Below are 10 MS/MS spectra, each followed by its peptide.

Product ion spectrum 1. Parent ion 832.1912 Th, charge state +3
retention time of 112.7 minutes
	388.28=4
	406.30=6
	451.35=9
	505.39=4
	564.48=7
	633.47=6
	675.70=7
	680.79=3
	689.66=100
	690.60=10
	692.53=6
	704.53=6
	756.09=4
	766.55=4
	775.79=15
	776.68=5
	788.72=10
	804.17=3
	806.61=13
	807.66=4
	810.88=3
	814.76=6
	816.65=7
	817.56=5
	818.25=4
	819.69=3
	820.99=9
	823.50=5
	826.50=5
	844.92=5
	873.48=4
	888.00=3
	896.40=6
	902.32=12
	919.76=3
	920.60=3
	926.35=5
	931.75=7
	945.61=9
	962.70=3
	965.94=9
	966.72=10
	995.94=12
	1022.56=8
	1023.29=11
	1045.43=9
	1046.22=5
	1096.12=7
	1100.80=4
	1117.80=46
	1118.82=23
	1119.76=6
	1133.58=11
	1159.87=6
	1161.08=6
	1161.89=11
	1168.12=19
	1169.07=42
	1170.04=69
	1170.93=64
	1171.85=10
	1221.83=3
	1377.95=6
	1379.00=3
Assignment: [+304.2071]-TVGAAQLK[+304.2071]PTLNQLK[+304.2071]
Assignment confidence: confident
From protein: Serine/threonine-protein kinase WNK2 (WNK2, Q9Y3S1); Protein's organism: Homo sapiens
Identified fragments:
	388.28=4 ?
	406.30=6 b(1)
	451.35=9 y(1)
	505.39=4 b(2)
	564.48=7 y(2)
	633.47=6 b(4)
	675.70=7 ?
	680.79=3 ?
	689.66=100 b(8)++
	690.60=10 ?
	692.53=6 y(3)
	704.53=6 b(5)
	756.09=4 ?
	766.55=4 ?
	775.79=15 y(8)++
	776.68=5 ?
	788.72=10 b(10)++
	804.17=3 ?
	806.61=13 y(4)
	807.66=4 y(4) M+1
	810.88=3 ?
	814.76=6 ?
	816.65=7 ?
	817.56=5 ?
	818.25=4 ?
	819.69=3 ?
	820.99=9 ?
	823.50=5 ?
	826.50=5 ?
	844.92=5 ?
	873.48=4 ?
	888.00=3 ?
	896.40=6 y(10)++
	902.32=12 b(12)++
	919.76=3 y(5)
	920.60=3 ?
	926.35=5 ?
	931.75=7 y(11)++
	945.61=9 b(7)
	962.70=3 ?
	965.94=9 b(13)++
	966.72=10 ?
	995.94=12 y(13)++
	1022.56=8 b(14)++
	1023.29=11 ?
	1045.43=9 y(14)++
	1046.22=5 ?
	1096.12=7 ?
	1100.80=4 ?
	1117.80=46 y(7)
	1118.82=23 y(7) M+1
	1119.76=6 ?
	1133.58=11 ?
	1159.87=6 ?
	1161.08=6 ?
	1161.89=11 ?
	1168.12=19 ?
	1169.07=42 ?
	1170.04=69 ?
	1170.93=64 ?
	1171.85=10 ?
	1221.83=3 ?
	1377.95=6 b(8)
	1379.00=3 b(8) M+1

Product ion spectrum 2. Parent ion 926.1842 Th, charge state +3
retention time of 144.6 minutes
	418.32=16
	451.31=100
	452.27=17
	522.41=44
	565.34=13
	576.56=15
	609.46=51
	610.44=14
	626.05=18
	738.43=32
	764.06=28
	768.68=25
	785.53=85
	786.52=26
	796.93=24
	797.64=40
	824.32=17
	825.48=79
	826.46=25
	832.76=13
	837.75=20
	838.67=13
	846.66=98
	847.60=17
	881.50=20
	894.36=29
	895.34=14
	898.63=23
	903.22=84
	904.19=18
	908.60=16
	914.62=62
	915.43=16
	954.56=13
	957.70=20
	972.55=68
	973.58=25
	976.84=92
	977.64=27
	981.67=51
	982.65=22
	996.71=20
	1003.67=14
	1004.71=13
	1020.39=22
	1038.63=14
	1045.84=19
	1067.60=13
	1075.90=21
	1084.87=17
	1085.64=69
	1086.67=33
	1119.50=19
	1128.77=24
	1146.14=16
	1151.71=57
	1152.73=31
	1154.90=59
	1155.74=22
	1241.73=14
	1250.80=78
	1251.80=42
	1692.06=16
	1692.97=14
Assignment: [+304.2071]-IFGYPVGIVGNNGVLFSESAK[+304.2071]
Assignment confidence: confident
From protein: Methylcrotonoyl-CoA carboxylase beta chain, mitochondrial (MCCC2, Q9HCC0); Protein's organism: Homo sapiens
Identified fragments:
	418.32=16 b(1)
	451.31=100 y(1)
	452.27=17 y(1) M+1
	522.41=44 y(2)
	565.34=13 b(2)
	576.56=15 b(8)++
	609.46=51 y(3)
	610.44=14 y(3) M+1
	626.05=18 b(9)++
	738.43=32 y(4)
	764.06=28 y(12)++
	768.68=25 b(12)++
	785.53=85 b(4)
	786.52=26 b(4) M+1
	796.93=24 b(13)++
	797.64=40 ?
	824.32=17 ?
	825.48=79 y(5)
	826.46=25 y(5) M+1
	832.76=13 ?
	837.75=20 b(14)-H2O++
	838.67=13 ?
	846.66=98 b(14)++
	847.60=17 ?
	881.50=20 ?
	894.36=29 ?
	895.34=14 ?
	898.63=23 y(15)++
	903.22=84 b(15)++
	904.19=18 ?
	908.60=16 ?
	914.62=62 ?
	915.43=16 ?
	954.56=13 y(6)-H2O
	957.70=20 ?
	972.55=68 y(6)
	973.58=25 y(6) M+1
	976.84=92 b(16)++
	977.64=27 ?
	981.67=51 b(6)
	982.65=22 b(6) M+1
	996.71=20 y(17)++
	1003.67=14 ?
	1004.71=13 ?
	1020.39=22 b(17)++
	1038.63=14 b(7)
	1045.84=19 ?
	1067.60=13 y(7)-H2O
	1075.90=21 ?
	1084.87=17 b(18)++
	1085.64=69 y(7)
	1086.67=33 y(7) M+1
	1119.50=19 ?
	1128.77=24 ?
	1146.14=16 ?
	1151.71=57 b(8)
	1152.73=31 b(8) M+1
	1154.90=59 b(20)-H2O++
	1155.74=22 ?
	1241.73=14 y(9)
	1250.80=78 b(9)
	1251.80=42 b(9) M+1
	1692.06=16 b(14)
	1692.97=14 b(14) M+1

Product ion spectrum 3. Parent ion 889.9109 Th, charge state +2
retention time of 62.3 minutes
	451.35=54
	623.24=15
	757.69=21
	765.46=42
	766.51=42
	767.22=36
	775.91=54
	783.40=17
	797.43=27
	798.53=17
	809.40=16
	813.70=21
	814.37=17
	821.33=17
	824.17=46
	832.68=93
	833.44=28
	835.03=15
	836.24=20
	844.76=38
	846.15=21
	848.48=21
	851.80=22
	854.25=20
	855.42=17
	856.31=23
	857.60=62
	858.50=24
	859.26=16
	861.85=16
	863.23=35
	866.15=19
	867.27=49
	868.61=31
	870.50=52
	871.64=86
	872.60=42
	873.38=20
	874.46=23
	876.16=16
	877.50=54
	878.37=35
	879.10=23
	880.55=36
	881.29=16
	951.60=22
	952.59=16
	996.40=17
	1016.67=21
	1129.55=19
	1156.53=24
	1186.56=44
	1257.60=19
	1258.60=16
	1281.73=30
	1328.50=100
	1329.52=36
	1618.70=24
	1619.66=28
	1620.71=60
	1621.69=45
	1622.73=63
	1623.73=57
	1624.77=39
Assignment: [+304.2071]-GC[+57.0215]AGGC[+57.0215]EC[+57.0215]GDK[+304.2071]
Assignment confidence: confident
From protein: Protein Mis18-alpha (MIS18A, Q9NYP9); Protein's organism: Homo sapiens
Identified fragments:
	451.35=54 y(1)
	623.24=15 y(3)
	757.69=21 ?
	765.46=42 ?
	766.51=42 ?
	767.22=36 ?
	775.91=54 ?
	783.40=17 y(4)
	797.43=27 ?
	798.53=17 ?
	809.40=16 ?
	813.70=21 ?
	814.37=17 ?
	821.33=17 ?
	824.17=46 ?
	832.68=93 ?
	833.44=28 ?
	835.03=15 ?
	836.24=20 ?
	844.76=38 ?
	846.15=21 ?
	848.48=21 ?
	851.80=22 ?
	854.25=20 ?
	855.42=17 ?
	856.31=23 ?
	857.60=62 ?
	858.50=24 ?
	859.26=16 ?
	861.85=16 ?
	863.23=35 ?
	866.15=19 ?
	867.27=49 b(6)
	868.61=31 ?
	870.50=52 ?
	871.64=86 ?
	872.60=42 ?
	873.38=20 ?
	874.46=23 ?
	876.16=16 ?
	877.50=54 ?
	878.37=35 ?
	879.10=23 ?
	880.55=36 precursor-H2O++
	881.29=16 ?
	951.60=22 ?
	952.59=16 ?
	996.40=17 b(7)
	1016.67=21 ?
	1129.55=19 y(7)
	1156.53=24 b(8)
	1186.56=44 y(8)
	1257.60=19 y(9)
	1258.60=16 y(9) M+1
	1281.73=30 ?
	1328.50=100 b(10)
	1329.52=36 b(10) M+1
	1618.70=24 ?
	1619.66=28 ?
	1620.71=60 ?
	1621.69=45 ?
	1622.73=63 ?
	1623.73=57 ?
	1624.77=39 ?

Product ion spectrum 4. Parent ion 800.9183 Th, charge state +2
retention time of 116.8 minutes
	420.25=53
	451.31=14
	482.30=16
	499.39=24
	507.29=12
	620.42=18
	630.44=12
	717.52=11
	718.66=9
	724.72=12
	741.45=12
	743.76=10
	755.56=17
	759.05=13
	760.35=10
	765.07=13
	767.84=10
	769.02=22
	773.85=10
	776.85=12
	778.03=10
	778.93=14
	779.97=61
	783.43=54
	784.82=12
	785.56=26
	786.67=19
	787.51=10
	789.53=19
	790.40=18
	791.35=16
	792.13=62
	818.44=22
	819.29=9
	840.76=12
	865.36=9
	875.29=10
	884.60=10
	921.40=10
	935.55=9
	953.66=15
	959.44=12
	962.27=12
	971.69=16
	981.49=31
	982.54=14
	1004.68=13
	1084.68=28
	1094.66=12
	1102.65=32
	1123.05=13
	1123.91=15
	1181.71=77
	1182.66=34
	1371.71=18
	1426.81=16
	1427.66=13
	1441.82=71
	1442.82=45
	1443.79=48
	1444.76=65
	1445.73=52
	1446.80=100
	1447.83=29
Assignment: [+304.2071]-DSLYTSMPNLR
Assignment confidence: confident
From protein: Adhesion G protein-coupled receptor L2 (ADGRL2, O95490); Protein's organism: Homo sapiens
Identified fragments:
	420.25=53 b(1)
	451.31=14 ?
	482.30=16 y(4)-NH3 or y(8)-H2O++
	499.39=24 y(4)
	507.29=12 b(2)
	620.42=18 b(3)
	630.44=12 y(5)
	717.52=11 y(6)
	718.66=9 ?
	724.72=12 ?
	741.45=12 ?
	743.76=10 ?
	755.56=17 ?
	759.05=13 ?
	760.35=10 ?
	765.07=13 ?
	767.84=10 ?
	769.02=22 ?
	773.85=10 ?
	776.85=12 ?
	778.03=10 ?
	778.93=14 ?
	779.97=61 ?
	783.43=54 b(4)
	784.82=12 ?
	785.56=26 ?
	786.67=19 ?
	787.51=10 ?
	789.53=19 ?
	790.40=18 ?
	791.35=16 ?
	792.13=62 precursor-H2O++
	818.44=22 y(7)
	819.29=9 y(7) M+1
	840.76=12 ?
	865.36=9 ?
	875.29=10 ?
	884.60=10 b(5)
	921.40=10 ?
	935.55=9 ?
	953.66=15 ?
	959.44=12 ?
	962.27=12 ?
	971.69=16 ?
	981.49=31 y(8)
	982.54=14 y(8) M+1
	1004.68=13 ?
	1084.68=28 ?
	1094.66=12 y(9)
	1102.65=32 b(7)
	1123.05=13 ?
	1123.91=15 ?
	1181.71=77 y(10)
	1182.66=34 y(10) M+1
	1371.71=18 ?
	1426.81=16 b(10)
	1427.66=13 b(10) M+1
	1441.82=71 ?
	1442.82=45 ?
	1443.79=48 ?
	1444.76=65 ?
	1445.73=52 ?
	1446.80=100 ?
	1447.83=29 ?

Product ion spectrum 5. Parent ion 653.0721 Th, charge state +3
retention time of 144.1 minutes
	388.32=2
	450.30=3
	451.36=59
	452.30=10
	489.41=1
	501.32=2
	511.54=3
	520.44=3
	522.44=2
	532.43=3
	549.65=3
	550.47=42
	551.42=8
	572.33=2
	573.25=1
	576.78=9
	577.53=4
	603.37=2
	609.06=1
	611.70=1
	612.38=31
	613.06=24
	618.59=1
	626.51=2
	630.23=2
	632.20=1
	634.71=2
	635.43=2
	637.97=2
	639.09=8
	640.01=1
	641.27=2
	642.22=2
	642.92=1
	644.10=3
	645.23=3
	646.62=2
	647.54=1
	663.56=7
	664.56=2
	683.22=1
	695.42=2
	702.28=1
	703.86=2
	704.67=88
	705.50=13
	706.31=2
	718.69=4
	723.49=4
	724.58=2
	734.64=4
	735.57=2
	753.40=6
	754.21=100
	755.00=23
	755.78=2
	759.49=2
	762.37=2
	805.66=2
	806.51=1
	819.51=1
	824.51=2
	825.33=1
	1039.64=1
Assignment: [+304.2071]-ALSFTGSALAALVK[+304.2071]
Assignment confidence: confident
From protein: E3 ubiquitin-protein ligase HERC2 (HERC2, O95714); Protein's organism: Homo sapiens
Identified fragments:
	388.32=2 ?
	450.30=3 ?
	451.36=59 y(1)
	452.30=10 y(1) M+1
	489.41=1 ?
	501.32=2 ?
	511.54=3 b(8)-H2O++
	520.44=3 b(8)++
	522.44=2 ?
	532.43=3 y(2)-H2O
	549.65=3 ?
	550.47=42 y(2)
	551.42=8 y(2) M+1
	572.33=2 ?
	573.25=1 ?
	576.78=9 b(9)++
	577.53=4 ?
	603.37=2 ?
	609.06=1 ?
	611.70=1 ?
	612.38=31 b(10)++
	613.06=24 ?
	618.59=1 ?
	626.51=2 ?
	630.23=2 ?
	632.20=1 ?
	634.71=2 ?
	635.43=2 ?
	637.97=2 ?
	639.09=8 b(11)-H2O++
	640.01=1 ?
	641.27=2 ?
	642.22=2 ?
	642.92=1 ?
	644.10=3 ?
	645.23=3 ?
	646.62=2 ?
	647.54=1 ?
	663.56=7 y(3)
	664.56=2 y(3) M+1
	683.22=1 ?
	695.42=2 ?
	702.28=1 ?
	703.86=2 ?
	704.67=88 b(12)++
	705.50=13 ?
	706.31=2 ?
	718.69=4 ?
	723.49=4 b(4)
	724.58=2 b(4) M+1
	734.64=4 y(4)
	735.57=2 y(4) M+1
	753.40=6 ?
	754.21=100 b(13)++
	755.00=23 ?
	755.78=2 ?
	759.49=2 ?
	762.37=2 ?
	805.66=2 ?
	806.51=1 ?
	819.51=1 ?
	824.51=2 ?
	825.33=1 ?
	1039.64=1 ?

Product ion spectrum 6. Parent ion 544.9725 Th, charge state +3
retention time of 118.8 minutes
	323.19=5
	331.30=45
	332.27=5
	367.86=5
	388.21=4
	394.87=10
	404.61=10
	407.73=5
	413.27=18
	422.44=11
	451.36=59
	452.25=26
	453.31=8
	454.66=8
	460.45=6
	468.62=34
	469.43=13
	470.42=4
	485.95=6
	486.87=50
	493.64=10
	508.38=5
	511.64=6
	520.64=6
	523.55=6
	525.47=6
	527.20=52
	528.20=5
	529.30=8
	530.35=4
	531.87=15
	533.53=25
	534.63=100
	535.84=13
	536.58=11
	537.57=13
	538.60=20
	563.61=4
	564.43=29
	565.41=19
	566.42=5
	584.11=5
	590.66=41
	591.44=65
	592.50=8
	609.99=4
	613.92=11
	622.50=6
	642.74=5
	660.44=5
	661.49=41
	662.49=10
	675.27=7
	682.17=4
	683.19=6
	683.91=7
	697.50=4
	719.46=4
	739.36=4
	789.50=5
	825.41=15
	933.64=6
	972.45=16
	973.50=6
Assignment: [+304.2071]-FIMEELDK[+304.2071]
Assignment confidence: fairly confident
Lower-ranked matches: [+304.2071]-SAMC[+57.0215]AFPIK[+304.2071] [doubtful]
Another sequence also explains some of the peaks.
From protein: Pannexin-1 (PANX1, Q96RD7); Protein's organism: Homo sapiens
Identified fragments (first sequence):
	323.19=5 ?
	331.30=45 ?
	332.27=5 ?
	367.86=5 ?
	388.21=4 ?
	394.87=10 ?
	404.61=10 y(4)++ or b(4)-H2O++
	407.73=5 ?
	413.27=18 b(4)++
	422.44=11 ?
	451.36=59 y(1)
	452.25=26 ?
	453.31=8 ?
	454.66=8 ?
	460.45=6 ?
	468.62=34 ?
	469.43=13 ?
	470.42=4 ?
	485.95=6 ?
	486.87=50 ?
	493.64=10 ?
	508.38=5 ?
	511.64=6 ?
	520.64=6 ?
	523.55=6 ?
	525.47=6 ?
	527.20=52 ?
	528.20=5 ?
	529.30=8 ?
	530.35=4 ?
	531.87=15 ?
	533.53=25 ?
	534.63=100 b(6)++ or y(6)++
	535.84=13 ?
	536.58=11 ?
	537.57=13 ?
	538.60=20 ?
	563.61=4 ?
	564.43=29 ?
	565.41=19 ?
	566.42=5 ?
	584.11=5 ?
	590.66=41 ?
	591.44=65 y(7)++
	592.50=8 ?
	609.99=4 ?
	613.92=11 ?
	622.50=6 ?
	642.74=5 ?
	660.44=5 ?
	661.49=41 ?
	662.49=10 ?
	675.27=7 ?
	682.17=4 ?
	683.19=6 ?
	683.91=7 ?
	697.50=4 ?
	719.46=4 ?
	739.36=4 ?
	789.50=5 ?
	825.41=15 b(4)
	933.64=6 ?
	972.45=16 ?
	973.50=6 ?

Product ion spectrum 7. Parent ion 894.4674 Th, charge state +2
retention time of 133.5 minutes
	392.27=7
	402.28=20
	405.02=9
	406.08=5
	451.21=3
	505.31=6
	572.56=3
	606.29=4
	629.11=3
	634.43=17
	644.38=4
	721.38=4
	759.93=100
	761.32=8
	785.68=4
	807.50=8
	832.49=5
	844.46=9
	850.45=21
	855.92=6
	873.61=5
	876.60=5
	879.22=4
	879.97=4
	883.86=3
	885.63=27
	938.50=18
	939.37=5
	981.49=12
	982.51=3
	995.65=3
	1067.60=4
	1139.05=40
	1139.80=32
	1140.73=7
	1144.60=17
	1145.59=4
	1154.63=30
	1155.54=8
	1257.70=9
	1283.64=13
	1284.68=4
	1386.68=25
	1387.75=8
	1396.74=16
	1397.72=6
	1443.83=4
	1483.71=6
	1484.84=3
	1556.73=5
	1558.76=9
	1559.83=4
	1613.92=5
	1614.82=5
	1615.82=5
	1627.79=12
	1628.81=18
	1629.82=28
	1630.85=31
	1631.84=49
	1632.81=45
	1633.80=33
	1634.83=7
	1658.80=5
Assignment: [+304.2071]-SLESEMYLEGLGR
Assignment confidence: confident
From protein: Centriole and centriolar satellite protein OFD1 (OFD1, O75665); Protein's organism: Homo sapiens
Identified fragments:
	392.27=7 b(1)
	402.28=20 y(4)
	405.02=9 ?
	406.08=5 ?
	451.21=3 ?
	505.31=6 b(2)
	572.56=3 ?
	606.29=4 a(3)
	629.11=3 ?
	634.43=17 b(3)
	644.38=4 y(6)
	721.38=4 b(4)
	759.93=100 ?
	761.32=8 ?
	785.68=4 ?
	807.50=8 y(7)
	832.49=5 b(5)-H2O
	844.46=9 ?
	850.45=21 b(5)
	855.92=6 ?
	873.61=5 ?
	876.60=5 ?
	879.22=4 ?
	879.97=4 ?
	883.86=3 ?
	885.63=27 precursor-H2O++
	938.50=18 y(8)
	939.37=5 y(8) M+1
	981.49=12 b(6)
	982.51=3 b(6) M+1
	995.65=3 ?
	1067.60=4 y(9)
	1139.05=40 ?
	1139.80=32 ?
	1140.73=7 ?
	1144.60=17 b(7)
	1145.59=4 b(7) M+1
	1154.63=30 y(10)
	1155.54=8 y(10) M+1
	1257.70=9 b(8)
	1283.64=13 y(11)
	1284.68=4 y(11) M+1
	1386.68=25 b(9)
	1387.75=8 b(9) M+1
	1396.74=16 y(12)
	1397.72=6 y(12) M+1
	1443.83=4 b(10)
	1483.71=6 ?
	1484.84=3 ?
	1556.73=5 b(11)
	1558.76=9 ?
	1559.83=4 ?
	1613.92=5 b(12)
	1614.82=5 b(12) M+1
	1615.82=5 ?
	1627.79=12 ?
	1628.81=18 ?
	1629.82=28 ?
	1630.85=31 ?
	1631.84=49 ?
	1632.81=45 ?
	1633.80=33 ?
	1634.83=7 ?
	1658.80=5 ?

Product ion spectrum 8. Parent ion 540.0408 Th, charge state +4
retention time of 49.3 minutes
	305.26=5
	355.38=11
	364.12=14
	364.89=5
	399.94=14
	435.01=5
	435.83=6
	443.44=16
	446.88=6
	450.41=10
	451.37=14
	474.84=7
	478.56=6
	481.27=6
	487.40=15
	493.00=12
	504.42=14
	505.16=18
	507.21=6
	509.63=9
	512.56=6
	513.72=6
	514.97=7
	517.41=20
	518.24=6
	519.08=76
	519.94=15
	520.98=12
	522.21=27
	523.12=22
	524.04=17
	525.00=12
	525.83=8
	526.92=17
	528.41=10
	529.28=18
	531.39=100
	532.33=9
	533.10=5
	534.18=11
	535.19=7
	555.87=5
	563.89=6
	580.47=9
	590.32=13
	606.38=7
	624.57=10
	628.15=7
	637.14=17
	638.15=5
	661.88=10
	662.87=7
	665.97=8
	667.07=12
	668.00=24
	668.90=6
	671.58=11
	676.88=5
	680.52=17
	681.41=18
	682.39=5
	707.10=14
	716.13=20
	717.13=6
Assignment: [+304.2071]-SPTHASPQHTQTEK[+304.2071]
Assignment confidence: confident
From protein: Bridge-like lipid transfer protein family member 3B (BLTP3B, A0JNW5); Protein's organism: Homo sapiens
Identified fragments:
	305.26=5 ?
	355.38=11 ?
	364.12=14 ?
	364.89=5 ?
	399.94=14 b(5)++
	435.01=5 ?
	435.83=6 ?
	443.44=16 b(6)++
	446.88=6 ?
	450.41=10 ?
	451.37=14 y(1)
	474.84=7 ?
	478.56=6 ?
	481.27=6 ?
	487.40=15 ?
	493.00=12 ?
	504.42=14 ?
	505.16=18 ?
	507.21=6 ?
	509.63=9 ?
	512.56=6 ?
	513.72=6 ?
	514.97=7 ?
	517.41=20 ?
	518.24=6 ?
	519.08=76 ?
	519.94=15 ?
	520.98=12 ?
	522.21=27 ?
	523.12=22 ?
	524.04=17 ?
	525.00=12 ?
	525.83=8 ?
	526.92=17 ?
	528.41=10 ?
	529.28=18 ?
	531.39=100 ?
	532.33=9 ?
	533.10=5 ?
	534.18=11 ?
	535.19=7 ?
	555.87=5 b(8)++
	563.89=6 ?
	580.47=9 y(2)
	590.32=13 b(3)
	606.38=7 ?
	624.57=10 b(9)++
	628.15=7 ?
	637.14=17 y(8)++
	638.15=5 ?
	661.88=10 ?
	662.87=7 ?
	665.97=8 ?
	667.07=12 ?
	668.00=24 ?
	668.90=6 ?
	671.58=11 ?
	676.88=5 ?
	680.52=17 y(9)++
	681.41=18 y(3)
	682.39=5 y(3) M+1
	707.10=14 ?
	716.13=20 y(10)++
	717.13=6 ?

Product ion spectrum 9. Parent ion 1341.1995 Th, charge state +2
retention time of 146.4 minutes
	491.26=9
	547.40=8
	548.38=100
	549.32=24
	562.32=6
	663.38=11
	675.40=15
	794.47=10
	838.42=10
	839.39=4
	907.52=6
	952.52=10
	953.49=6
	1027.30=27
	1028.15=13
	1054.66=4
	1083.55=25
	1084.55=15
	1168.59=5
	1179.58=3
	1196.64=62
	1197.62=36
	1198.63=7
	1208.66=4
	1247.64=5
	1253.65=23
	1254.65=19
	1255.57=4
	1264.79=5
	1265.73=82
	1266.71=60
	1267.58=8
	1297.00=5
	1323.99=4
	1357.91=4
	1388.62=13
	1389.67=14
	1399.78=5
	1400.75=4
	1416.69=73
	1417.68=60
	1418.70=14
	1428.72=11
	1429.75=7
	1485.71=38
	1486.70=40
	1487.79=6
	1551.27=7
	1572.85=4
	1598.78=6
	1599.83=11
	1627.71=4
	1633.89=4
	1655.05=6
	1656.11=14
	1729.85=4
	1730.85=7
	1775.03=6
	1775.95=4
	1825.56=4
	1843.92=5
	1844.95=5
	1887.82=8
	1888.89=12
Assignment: [+304.2071]-ADAIYNMIGYPNFIMDPK[+304.2071]
Assignment confidence: confident
From protein: Endothelin-converting enzyme 1 (ECE1, P42892); Protein's organism: Homo sapiens
Identified fragments:
	491.26=9 b(2)
	547.40=8 ?
	548.38=100 y(2)
	549.32=24 y(2) M+1
	562.32=6 b(3)
	663.38=11 y(3)
	675.40=15 b(4)
	794.47=10 y(4)
	838.42=10 b(5)
	839.39=4 b(5) M+1
	907.52=6 y(5)
	952.52=10 b(6)
	953.49=6 b(6) M+1
	1027.30=27 ?
	1028.15=13 ?
	1054.66=4 y(6)
	1083.55=25 b(7)
	1084.55=15 b(7) M+1
	1168.59=5 ?
	1179.58=3 b(8)-NH3
	1196.64=62 b(8)
	1197.62=36 b(8) M+1
	1198.63=7 ?
	1208.66=4 ?
	1247.64=5 y(8)-H2O
	1253.65=23 b(9)
	1254.65=19 b(9) M+1
	1255.57=4 ?
	1264.79=5 ?
	1265.73=82 y(8)
	1266.71=60 y(8) M+1
	1267.58=8 ?
	1297.00=5 ?
	1323.99=4 ?
	1357.91=4 ?
	1388.62=13 a(10)
	1389.67=14 ?
	1399.78=5 b(10)-NH3
	1400.75=4 b(10)-NH3 M+1
	1416.69=73 b(10)
	1417.68=60 b(10) M+1
	1418.70=14 ?
	1428.72=11 y(9)
	1429.75=7 y(9) M+1
	1485.71=38 y(10)
	1486.70=40 y(10) M+1
	1487.79=6 ?
	1551.27=7 ?
	1572.85=4 ?
	1598.78=6 y(11)
	1599.83=11 a(12)
	1627.71=4 b(12)
	1633.89=4 ?
	1655.05=6 ?
	1656.11=14 ?
	1729.85=4 y(12)
	1730.85=7 ?
	1775.03=6 b(13)
	1775.95=4 b(13) M+1
	1825.56=4 ?
	1843.92=5 y(13)
	1844.95=5 y(13) M+1
	1887.82=8 b(14)
	1888.89=12 ?

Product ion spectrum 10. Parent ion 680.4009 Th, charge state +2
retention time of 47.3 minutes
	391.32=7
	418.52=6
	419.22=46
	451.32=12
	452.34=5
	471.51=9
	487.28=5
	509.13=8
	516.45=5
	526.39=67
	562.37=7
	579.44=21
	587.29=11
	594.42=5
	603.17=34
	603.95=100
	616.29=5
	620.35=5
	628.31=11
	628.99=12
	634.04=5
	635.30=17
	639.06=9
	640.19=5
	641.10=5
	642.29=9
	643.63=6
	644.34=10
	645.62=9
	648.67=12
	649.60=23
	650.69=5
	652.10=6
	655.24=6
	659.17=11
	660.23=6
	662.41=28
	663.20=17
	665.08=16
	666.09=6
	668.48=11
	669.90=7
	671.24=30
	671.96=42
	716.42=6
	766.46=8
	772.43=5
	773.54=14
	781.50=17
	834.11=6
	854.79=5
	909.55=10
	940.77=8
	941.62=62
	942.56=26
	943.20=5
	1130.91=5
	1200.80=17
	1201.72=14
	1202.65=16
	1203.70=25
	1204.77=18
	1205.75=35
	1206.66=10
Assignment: [+304.2071]-NPAGHQK[+304.2071]
Assignment confidence: confident
From protein: Type II inositol 1,4,5-trisphosphate 5-phosphatase (INPP5B, P32019); Protein's organism: Homo sapiens
Identified fragments:
	391.32=7 a(1)
	418.52=6 ?
	419.22=46 b(1)
	451.32=12 y(1)
	452.34=5 y(1) M+1
	471.51=9 y(6)++
	487.28=5 ?
	509.13=8 ?
	516.45=5 b(2)
	526.39=67 ?
	562.37=7 y(2)-NH3
	579.44=21 y(2)
	587.29=11 b(3)
	594.42=5 ?
	603.17=34 ?
	603.95=100 ?
	616.29=5 ?
	620.35=5 ?
	628.31=11 ?
	628.99=12 ?
	634.04=5 ?
	635.30=17 ?
	639.06=9 ?
	640.19=5 ?
	641.10=5 ?
	642.29=9 ?
	643.63=6 ?
	644.34=10 b(4)
	645.62=9 ?
	648.67=12 ?
	649.60=23 ?
	650.69=5 ?
	652.10=6 ?
	655.24=6 ?
	659.17=11 ?
	660.23=6 ?
	662.41=28 ?
	663.20=17 ?
	665.08=16 ?
	666.09=6 ?
	668.48=11 ?
	669.90=7 ?
	671.24=30 precursor-H2O++
	671.96=42 ?
	716.42=6 y(3)
	766.46=8 ?
	772.43=5 ?
	773.54=14 y(4)
	781.50=17 b(5)
	834.11=6 ?
	854.79=5 ?
	909.55=10 b(6)
	940.77=8 ?
	941.62=62 y(6)
	942.56=26 y(6) M+1
	943.20=5 ?
	1130.91=5 ?
	1200.80=17 ?
	1201.72=14 ?
	1202.65=16 ?
	1203.70=25 ?
	1204.77=18 ?
	1205.75=35 ?
	1206.66=10 ?

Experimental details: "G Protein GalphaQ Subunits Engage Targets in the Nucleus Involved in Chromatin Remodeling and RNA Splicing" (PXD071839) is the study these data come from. The sample was prepared from Homo sapiens. For digestion, trypsin was used. Mass spectrometer Orbitrap Fusion, fragmentation CID. Fragment masses are of low resolution, good to about 0.5 m/z.